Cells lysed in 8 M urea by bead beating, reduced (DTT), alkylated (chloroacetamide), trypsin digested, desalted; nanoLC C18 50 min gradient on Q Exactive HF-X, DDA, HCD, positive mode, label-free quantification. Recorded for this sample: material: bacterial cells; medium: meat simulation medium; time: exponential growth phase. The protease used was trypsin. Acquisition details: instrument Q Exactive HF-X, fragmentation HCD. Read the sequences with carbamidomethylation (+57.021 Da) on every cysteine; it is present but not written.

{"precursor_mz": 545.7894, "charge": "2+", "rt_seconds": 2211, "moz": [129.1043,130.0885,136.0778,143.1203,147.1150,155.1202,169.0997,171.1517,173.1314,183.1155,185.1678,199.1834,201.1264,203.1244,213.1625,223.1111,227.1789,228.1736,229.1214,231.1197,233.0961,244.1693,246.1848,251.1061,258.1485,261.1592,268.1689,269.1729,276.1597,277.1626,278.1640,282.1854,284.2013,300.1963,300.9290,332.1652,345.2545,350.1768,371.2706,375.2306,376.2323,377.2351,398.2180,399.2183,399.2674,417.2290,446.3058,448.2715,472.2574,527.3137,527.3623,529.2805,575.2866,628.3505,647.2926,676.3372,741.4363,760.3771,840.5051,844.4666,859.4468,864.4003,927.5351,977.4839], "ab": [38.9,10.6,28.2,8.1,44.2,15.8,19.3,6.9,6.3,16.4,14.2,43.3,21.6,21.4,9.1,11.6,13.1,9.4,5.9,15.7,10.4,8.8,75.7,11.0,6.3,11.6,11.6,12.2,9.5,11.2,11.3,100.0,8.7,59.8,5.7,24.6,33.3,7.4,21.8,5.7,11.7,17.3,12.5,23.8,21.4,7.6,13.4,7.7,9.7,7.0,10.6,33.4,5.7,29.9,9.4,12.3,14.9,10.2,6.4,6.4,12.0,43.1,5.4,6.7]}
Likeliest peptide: LLGMTGQENK, probability 99%
Theoretical neutral mass: 1089.5488 Da
Precursor mass error: +14.1 ppm
Bonds covered: 7 of 9
Ions assigned: 129.1043 is y1-H2O, 130.0885 is y1-NH3, 147.1150 is y1, 199.1834 is a2, 227.1789 is b2, 261.1592 is y2, 284.2013 is b3, 575.2866 is y5, 676.3372 is y6, 864.4003 is y8, 977.4839 is y9
Probable co-eluting peptide: YSVIVGPNNK, 2+, precursor 545.81. Ions: 251.1061 is b2, 350.1768 is b3, 472.2574 is y4, 529.2805 is y5, 628.3505 is y6, 741.4363 is y7, 840.5051 is y8, 927.5351 is y9